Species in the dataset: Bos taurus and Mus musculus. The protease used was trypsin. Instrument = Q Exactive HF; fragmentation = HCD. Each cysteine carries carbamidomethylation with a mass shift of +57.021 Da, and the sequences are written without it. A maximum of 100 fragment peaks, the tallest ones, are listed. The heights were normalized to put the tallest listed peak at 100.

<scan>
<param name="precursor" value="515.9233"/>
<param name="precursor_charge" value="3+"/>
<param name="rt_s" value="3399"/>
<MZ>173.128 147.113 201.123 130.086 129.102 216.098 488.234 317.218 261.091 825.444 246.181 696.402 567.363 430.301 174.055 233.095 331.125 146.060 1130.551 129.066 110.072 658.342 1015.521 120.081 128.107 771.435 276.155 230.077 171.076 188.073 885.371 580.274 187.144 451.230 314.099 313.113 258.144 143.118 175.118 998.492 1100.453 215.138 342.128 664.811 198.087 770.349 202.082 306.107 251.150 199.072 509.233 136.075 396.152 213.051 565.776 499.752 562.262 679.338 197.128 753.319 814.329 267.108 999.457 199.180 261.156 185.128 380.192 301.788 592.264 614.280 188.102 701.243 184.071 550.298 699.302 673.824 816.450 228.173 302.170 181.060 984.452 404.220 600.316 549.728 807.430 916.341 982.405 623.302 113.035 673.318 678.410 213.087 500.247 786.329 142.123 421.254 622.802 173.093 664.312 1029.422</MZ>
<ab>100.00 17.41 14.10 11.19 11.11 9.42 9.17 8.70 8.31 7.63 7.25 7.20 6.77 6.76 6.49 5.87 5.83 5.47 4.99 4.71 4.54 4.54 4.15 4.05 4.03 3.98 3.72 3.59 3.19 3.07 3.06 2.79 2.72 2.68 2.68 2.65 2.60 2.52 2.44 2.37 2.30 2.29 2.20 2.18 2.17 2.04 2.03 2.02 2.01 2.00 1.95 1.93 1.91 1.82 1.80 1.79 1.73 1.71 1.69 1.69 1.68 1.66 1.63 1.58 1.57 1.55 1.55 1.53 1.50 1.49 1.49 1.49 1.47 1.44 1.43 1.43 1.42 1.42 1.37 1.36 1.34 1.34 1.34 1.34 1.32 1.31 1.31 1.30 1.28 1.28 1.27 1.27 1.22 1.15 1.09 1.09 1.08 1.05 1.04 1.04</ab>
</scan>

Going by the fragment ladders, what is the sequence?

Charge 3+ and m/z 515.9233 put the neutral mass of the precursor at 1544.748 Da.

The y series goes from the C-terminus, and its starting value is water plus a proton (19.018):
y1 147.113: +128.095 = K
y2 246.181: +99.068 = V
y3 317.218: +71.037 = A
y4 430.301: +113.083 = L/I
y5 567.363: +137.062 = H
y6 696.402: +129.039 = E
y7 825.444: +129.042 = E
y8 1015.521: +190.077 = W(+3.99)
y9 1130.551: +115.030 = D
Between the last y ion and the whole peptide (MH+): 415.20 = a stretch of undetermined residues

Here is the b series, read from the N-terminus and starting from a proton (1.007):
b2 201.123: +200.116 = a gap consistent with L/I + S, or T + V
b3 302.170: +101.047 = T

The complement of y 1130.551 lies 114.04 from b 302.170: N

Combined: <gap 200.116>TNDW[Trp->Kynurenin]EEHLAVK. These steps give only the mass of each gap. Read L as L or I.

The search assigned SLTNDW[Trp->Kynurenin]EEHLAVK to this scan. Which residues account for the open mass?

- SL: calculated 200.116, observed 200.116
Whole peptide: calculated 1544.747 Da, measured 1544.748.

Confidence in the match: strong, 90%
Annotation: 147.113 [y1], 246.181 [y2], 317.218 [y3], 430.301 [y4], 567.363 [y5], 696.402 [y6], 825.444 [y7], 1015.521 [y8], 1130.551 [y9], 565.776 [y9++], 622.802 [y10++], 673.318 [y11++], 201.123 [b2], 302.170 [b3], 129.102 [y1-H2O], 130.086 [y1-NH3], 807.430 [y7-H2O], 404.220 [y7-H2O++], 998.492 [y8-NH3], 499.752 [y8-NH3++], 614.280 [y10-NH3++], 664.312 [y11-H2O++], 664.811 [y11-NH3++], 549.728 [b9-H2O++], 173.128 [a2], 185.128 [LA internal], 187.144 [LT-CO internal], 188.102 [TN-CO internal], 197.128 [LT-H2O internal], 198.087 [TN-H2O internal], 202.082 [ND-CO internal], 215.138 [LT internal], 216.098 [TN internal], 230.077 [ND internal], 251.150 [HL internal], 267.108 [EH internal], 306.107 [DW[Trp->Kynurenin] internal], 313.113 [TND-H2O internal], 331.125 [TND internal], 380.192 [EHL internal], 396.152 [EEH internal], 421.254 [HLAV internal], 451.230 [EHLA internal], 509.233 [EEHL internal], 110.072 [imm H], 623.302 [y10++ 13C], 673.824 [y11++ 13C]